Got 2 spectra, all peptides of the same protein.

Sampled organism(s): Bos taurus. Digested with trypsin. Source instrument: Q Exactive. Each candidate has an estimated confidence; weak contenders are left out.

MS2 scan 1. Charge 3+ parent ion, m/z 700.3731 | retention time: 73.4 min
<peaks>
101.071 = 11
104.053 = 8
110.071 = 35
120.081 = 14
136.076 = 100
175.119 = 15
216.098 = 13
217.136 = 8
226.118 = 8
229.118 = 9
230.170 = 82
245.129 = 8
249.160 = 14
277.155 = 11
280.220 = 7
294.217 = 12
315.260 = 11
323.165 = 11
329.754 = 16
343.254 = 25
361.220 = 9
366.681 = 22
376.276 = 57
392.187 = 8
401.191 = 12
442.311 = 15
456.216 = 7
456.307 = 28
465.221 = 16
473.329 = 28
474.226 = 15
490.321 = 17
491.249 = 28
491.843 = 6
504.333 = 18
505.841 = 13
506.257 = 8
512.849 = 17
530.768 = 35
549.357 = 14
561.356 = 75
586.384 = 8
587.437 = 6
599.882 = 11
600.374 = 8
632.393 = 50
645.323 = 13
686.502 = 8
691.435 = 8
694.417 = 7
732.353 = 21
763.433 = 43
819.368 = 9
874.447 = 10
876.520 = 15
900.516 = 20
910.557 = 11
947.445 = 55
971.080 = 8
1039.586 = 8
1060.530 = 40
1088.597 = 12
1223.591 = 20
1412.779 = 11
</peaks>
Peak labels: y1 at 376.276 | y2 at 504.333 | y3 at 561.356 | y4 at 632.393 | y5 at 763.433 | y6 at 876.520 | y7 at 1039.586 | b2 at 491.249 | b4 at 645.323 | b5 at 732.353 | b7 at 947.445 | b8 at 1060.530 | b9 at 1223.591 | int(SQ) at 216.098 | int(LY-28) at 249.160 | int(LY) at 277.155 | imm. Q at 101.071 | imm. M at 104.053 | imm. Y at 136.076 | tag ion at 230.170
Peptide call: (tmt)-TC(cam)PGSSQLYIMAGQK(tmt)
Assignment confidence: 0.99

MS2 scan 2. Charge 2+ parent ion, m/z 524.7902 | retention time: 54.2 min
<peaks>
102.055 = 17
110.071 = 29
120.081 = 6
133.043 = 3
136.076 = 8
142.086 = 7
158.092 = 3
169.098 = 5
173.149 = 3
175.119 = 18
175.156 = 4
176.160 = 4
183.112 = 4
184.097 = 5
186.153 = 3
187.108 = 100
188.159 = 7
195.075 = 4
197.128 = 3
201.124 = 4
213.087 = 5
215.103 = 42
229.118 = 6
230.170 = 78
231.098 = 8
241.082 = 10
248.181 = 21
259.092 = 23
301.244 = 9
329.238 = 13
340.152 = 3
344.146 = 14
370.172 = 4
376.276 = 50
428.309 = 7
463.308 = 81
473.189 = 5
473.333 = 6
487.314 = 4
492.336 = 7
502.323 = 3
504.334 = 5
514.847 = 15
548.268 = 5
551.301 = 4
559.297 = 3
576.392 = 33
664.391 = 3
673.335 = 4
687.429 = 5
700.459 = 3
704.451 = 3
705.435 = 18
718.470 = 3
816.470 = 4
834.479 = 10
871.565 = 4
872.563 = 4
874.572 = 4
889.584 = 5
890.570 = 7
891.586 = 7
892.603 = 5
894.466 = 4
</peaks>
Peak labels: y1 at 376.276 | y2 at 463.308 | y3 at 576.392 | y4 at 705.435 | y5 at 834.479 | b2 at 215.103 | b3 at 344.146 | b4 at 473.189 | y4-18 at 687.429 | y5-18 at 816.470 | a2 at 187.108 | int(LS-18) at 183.112 | int(LS) at 201.124 | int(VE) at 229.118 | int(EE-28) at 231.098 | int(EE-18) at 241.082 | int(EE) at 259.092 | imm. E at 102.055 | tag ion at 230.170
Peptide call: DVEELSK(tmt)
Assignment confidence: 0.98

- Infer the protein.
  Hemopexin (HPX, Q3SZV7).

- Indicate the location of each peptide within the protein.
  TCPGSSQLYIMAGQK (358-372), DVEELSK (431-437).

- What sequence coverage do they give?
  22 of 459 residues (5%).